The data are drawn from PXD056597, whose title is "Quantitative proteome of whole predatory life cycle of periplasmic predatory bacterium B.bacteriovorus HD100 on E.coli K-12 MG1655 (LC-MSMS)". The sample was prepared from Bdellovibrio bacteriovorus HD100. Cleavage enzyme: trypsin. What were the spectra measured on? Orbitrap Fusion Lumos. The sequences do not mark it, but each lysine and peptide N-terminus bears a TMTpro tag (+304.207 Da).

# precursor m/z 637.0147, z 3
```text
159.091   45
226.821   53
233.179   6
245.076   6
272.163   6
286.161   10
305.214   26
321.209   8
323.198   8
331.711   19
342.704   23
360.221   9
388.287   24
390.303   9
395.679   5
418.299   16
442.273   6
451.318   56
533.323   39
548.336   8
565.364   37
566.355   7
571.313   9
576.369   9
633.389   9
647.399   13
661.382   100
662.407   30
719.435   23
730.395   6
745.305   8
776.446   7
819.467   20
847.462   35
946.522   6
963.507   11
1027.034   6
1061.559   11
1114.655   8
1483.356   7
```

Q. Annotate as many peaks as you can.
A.
- 451.318: y1 +K
- 565.364: y2 +N
- 662.407: y3 +P
- 331.711: y3++
- 719.435: y4 +G
- 360.221: y4++
- 963.507: y6 +DE
- 418.299: b1 +I
- 533.323: b2 +D
- 661.382: b3 +Q
- 847.462: b4 +W
- 946.522: b5 +V
- 1061.559: b6 +D
- 548.336: y2-NH3
- 323.198: y3-NH3++
- 390.303: a1
- 633.389: a3
- 819.467: a4
- 245.076: int(DE)
- 159.091: W immonium
- 305.214: tag ion

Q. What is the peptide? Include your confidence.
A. IDQWVDEGPNK
Certainty: almost certain, 99%
Other possibilities: nothing close

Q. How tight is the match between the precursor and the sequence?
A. The calculated m/z equals 637.0152; accordingly, the error equals -0.8 ppm.

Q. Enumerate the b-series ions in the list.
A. b1, b2, b3, b4, b5 and b6.

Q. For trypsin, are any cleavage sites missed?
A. None present.

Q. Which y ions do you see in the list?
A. y1, y2, y3, y4 and y6.